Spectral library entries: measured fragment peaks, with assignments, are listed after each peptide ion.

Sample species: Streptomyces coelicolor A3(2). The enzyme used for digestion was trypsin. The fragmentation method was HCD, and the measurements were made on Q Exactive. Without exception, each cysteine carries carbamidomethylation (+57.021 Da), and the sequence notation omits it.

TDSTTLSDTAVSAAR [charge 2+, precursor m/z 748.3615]
101.071 6%
102.055 6%
115.021 5%
120.080 22%
129.066 9%
129.101 60%
130.086 10%
134.026 6%
136.076 5%
136.774 4%
143.080 6%
147.112 10%
153.066 5%
160.042 10%
167.080 5%
171.076 9%
175.118 32% y1
176.019 18%
178.052 99%
178.066 6%
187.143 5%
189.086 10% a2
199.142 6%
202.655 4%
210.023 37%
211.118 5%
214.085 39%
215.138 6%
217.080 39% b2
226.117 10%
227.101 6%
233.080 5%
240.133 9%
246.154 7% y2
254.111 7%
260.039 9%
272.122 11%
286.101 20% b3-H2O
304.113 8% b3
328.186 18%
359.153 6%
404.224 10% y4
427.255 7%
431.194 11%
501.228 6%
502.229 7%
503.292 10% y5
542.315 33%
570.298 7%
640.654 8%
640.989 18%
675.374 47% y7
680.333 18%
702.369 7%
704.398 7%
723.246 6%
751.372 17%
790.404 39% y8
791.395 7%
804.416 6%
813.381 29%
815.482 56%
877.431 100% y9
990.514 44% y10
1041.470 6%
1091.553 28% y11
ID confidence: secure, 99%

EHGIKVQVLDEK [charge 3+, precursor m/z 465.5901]
101.071 4% imm(Q)
101.107 2% imm(K)
102.055 7% a1
110.071 50% imm(H)
111.091 2%
117.102 2%
120.080 5%
129.065 3%
129.101 100% y1-H2O
130.085 27% y1-NH3
136.075 3%
139.085 3%
143.117 16%
147.112 19% y1
155.116 2%
156.075 3%
157.096 4%
166.060 6%
167.092 3% int. HG-CO
167.117 3%
175.118 4%
176.080 28%
182.128 4%
183.112 9%
183.147 5%
185.164 5% int. VL-CO
187.142 3%
194.092 4%
195.086 6% int. HG
195.111 13%
200.138 6% int. VQ-CO
201.122 3% int. LD-CO
204.075 8%
204.133 4%
210.122 2%
210.158 4%
211.106 2%
213.159 3% int. VL
217.080 2% int. DE-CO
221.102 37%
222.123 4%
223.081 3%
228.132 11% int. VQ
229.116 7% int. LD
230.075 2%
231.086 3%
233.163 2%
239.112 5% a2
240.133 11%
241.116 2%
245.074 4% int. DE
249.096 37% b2-H2O
250.078 6%
250.103 4%
258.143 42% y2-H2O
267.106 18% b2
276.153 20% y2
290.159 4%
306.117 22% b3-H2O
308.168 3% int. HGI
309.687 2%
311.207 2%
314.679 2%
322.184 3%
323.685 2% b6-H2O++
324.128 13% b3
327.200 4% int. VQV
328.184 3% int. VLD
332.198 2%
351.200 2%
359.223 2%
367.735 2%
380.261 4%
391.213 15%
398.274 6% int. GIKV
409.215 3% a4
414.737 3%
419.200 11% b4-H2O
423.250 2%
436.225 5%
437.207 4% b4
438.230 3%
459.585 3% precursor-H2O+++
504.263 10% y4
517.321 2%
526.328 2%
547.294 3% b5-H2O
603.331 6% y5
628.350 4%
646.362 3% b6-H2O
658.323 4%
676.336 2%
683.407 2%
714.368 4% y6-NH3
731.387 3% y6
774.417 3% b7-H2O
806.447 5%
825.942 2%
830.457 4% y7
853.509 2%
ID confidence: secure, 99%

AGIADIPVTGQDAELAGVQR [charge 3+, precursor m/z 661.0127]
101.071 25% a2
102.055 8% imm(E)
104.403 4%
110.071 19%
113.070 5%
116.070 7%
120.080 26%
126.255 4%
129.065 19% b2
129.101 40% int. GV-CO
130.085 5%
131.016 5%
138.191 5%
141.065 9% int. TG-H2O
143.117 25% int. GI-CO
147.112 6%
155.080 6%
155.117 5%
157.096 5% int. GV
157.132 5%
157.419 5%
159.076 10% int. TG
169.059 6%
169.132 67% int. PV-CO
171.111 8% int. GI
173.091 5% int. AE-CO
175.118 44% y1
183.111 17% int. VT-H2O
185.090 6%
187.070 6% int. AD
197.127 49% int. PV
198.085 6%
200.138 6% int. VQ-CO
201.086 6% int. AE
201.122 22% int. VT
215.138 5%
226.117 6%
228.133 5% int. VQ
242.148 39% b3
244.089 6% int. QD
254.148 7%
268.138 5%
269.121 10%
280.165 6% int. PVT-H2O
286.150 20% y2-NH3
297.117 8%
298.174 19% int. PVT
300.151 9% int. IAD
303.174 6% y2
315.127 9% int. QDA
355.198 5% int. PVTG
357.174 21% int. GIAD
368.214 6%
372.218 5%
382.204 8%
400.216 8% a5
410.199 11% b5-H2O
428.211 34% b5
438.240 5%
442.227 5%
459.263 100% y4
483.255 10% int. PVTGQ
496.268 11%
513.294 10%
530.302 83% y5
541.295 18% b6
598.276 26% int. PVTGQD
643.382 51% y6
670.325 5%
723.382 6%
772.421 37% y7
798.358 8%
843.460 29% y8
958.478 21% y9
1076.117 5%
1143.560 7% y11
1227.594 5% y12-NH3
1244.617 9% y12
1346.525 5%
1747.092 6%
1781.610 6%
1867.307 6%
ID confidence: secure, 99%

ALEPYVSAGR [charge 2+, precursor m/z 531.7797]
100.050 2%
100.075 2%
101.071 5% int. AG-CO
102.055 14% imm(E)
104.052 13%
110.060 2%
110.071 12%
112.086 8% imm(R-NH3)
115.086 8%
116.070 8%
120.080 17%
122.077 2%
123.979 2%
129.065 3% int. AG
129.101 35%
130.085 3%
136.075 48% imm(Y)
140.080 2%
142.122 3%
143.117 11%
155.080 3%
155.117 12%
157.108 2% y1-H2O
157.132 100% a2
158.092 21% y1-NH3
159.074 3% int. SA
166.084 7%
169.096 3%
171.075 4%
171.112 8%
172.106 3%
173.127 4%
175.118 34% y1
178.052 4%
181.095 3%
183.112 17%
183.148 2%
185.091 7%
185.127 43% b2
185.163 11%
186.122 8%
187.142 4%
189.086 3%
197.126 7%
201.122 3%
203.120 4%
209.090 8% int. EP-H2O
212.139 3%
213.085 9%
213.158 4%
214.116 2%
215.112 13% y2-NH3
215.136 4%
217.081 7%
226.081 2%
227.100 2% int. EP
230.076 2%
230.112 41%
232.139 11% y2
233.126 42% int. PY-CO
235.143 13%
240.132 3%
243.108 2%
247.108 3%
254.148 2%
254.184 9%
255.142 4%
260.039 4%
261.121 23% int. PY
263.089 2%
272.169 8%
286.149 3% y3-NH3
303.175 9% y3
326.180 2%
331.121 3%
334.047 2%
338.181 2%
360.189 4% int. PYV
373.180 8% y4-NH3
386.211 8%
390.206 52% y4
472.249 4% y5-NH3
481.240 2%
489.274 36% y5
519.284 18%
520.293 3%
557.295 3%
587.320 3%
618.312 4%
621.287 2%
632.369 20%
650.235 3%
652.337 32% y6
723.280 3%
731.394 9%
732.370 3%
749.386 100% y7
860.418 4% y8-H2O
878.432 10% y8
1103.516 3%
ID confidence: secure, 99%

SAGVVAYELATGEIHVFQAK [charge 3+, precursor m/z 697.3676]
102.055 5% imm(E)
110.071 24% imm(H)
120.080 45% imm(F)
129.101 98% y1-H2O
129.312 4%
130.085 8% y1-NH3
131.081 57% a2
136.075 89% imm(Y)
143.117 6%
144.033 5%
155.080 8%
155.117 7%
157.096 8%
157.132 20%
158.091 6%
159.075 53% b2
171.075 9%
171.111 38%
175.119 6%
185.127 20%
185.163 8%
189.086 7%
197.127 8%
199.106 23%
200.138 6% y2-H2O
201.121 23% y2-NH3
207.094 8%
207.111 31%
210.122 5%
216.096 89% b3
218.149 11% y2
229.116 10%
235.106 24%
243.132 6%
256.128 8%
256.164 6% int. GVV
265.117 7%
270.142 7%
286.137 7%
287.169 48% a4
293.110 30%
304.148 22%
315.164 22% b4
334.173 7% int. VAY
343.162 6%
359.151 6% int. ATGE
364.147 25% int. AYE
380.338 5%
477.236 7%
493.277 24% y4
507.727 6%
517.352 6%
520.247 6%
538.257 11%
565.498 5%
565.794 6%
591.825 7%
592.333 12% y5
705.884 100%
723.599 6%
725.461 7%
729.402 24% y6
735.575 6%
761.919 6%
762.419 9%
762.930 19%
813.959 6%
821.969 6%
822.463 22%
835.959 7%
836.449 11%
836.961 9%
842.479 7% y7
850.978 6%
854.498 11%
864.454 20%
878.979 32%
892.980 72%
995.490 6%
1026.528 7%
1028.540 25% y9
1129.588 31% y10
1200.621 26% y11
1213.709 6%
1235.039 7%
1490.755 6%
1515.772 7%
ID confidence: secure, 99%

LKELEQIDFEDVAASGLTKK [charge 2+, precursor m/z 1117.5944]
129.101 100% y1-H2O
130.085 13% y1-NH3
138.245 7%
147.112 7% y1
157.274 6%
197.163 10%
215.137 9%
223.852 7%
225.123 7%
230.148 11%
240.132 27%
242.184 15% b2
248.159 10%
262.278 6%
268.127 10%
329.190 10%
353.215 11% b3-H2O
371.225 24% b3
481.313 10%
505.293 11%
535.237 7%
576.333 8%
613.347 8% b5
633.383 13% y6
647.368 10%
704.423 11% y7
741.427 13%
746.440 21%
750.383 7%
775.464 8% y8
854.489 8% b7
967.495 7%
982.598 23%
989.552 13% y10
997.493 8%
1025.290 7%
1025.552 7%
1097.608 11%
1109.083 26% precursor-NH3++
1109.557 8%
1113.654 10%
1137.560 8%
1252.583 26%
1380.687 14% y13
1381.694 21% y13 iso1
1493.754 9%
1494.758 10%
1622.806 11%
ID confidence: secure, 98%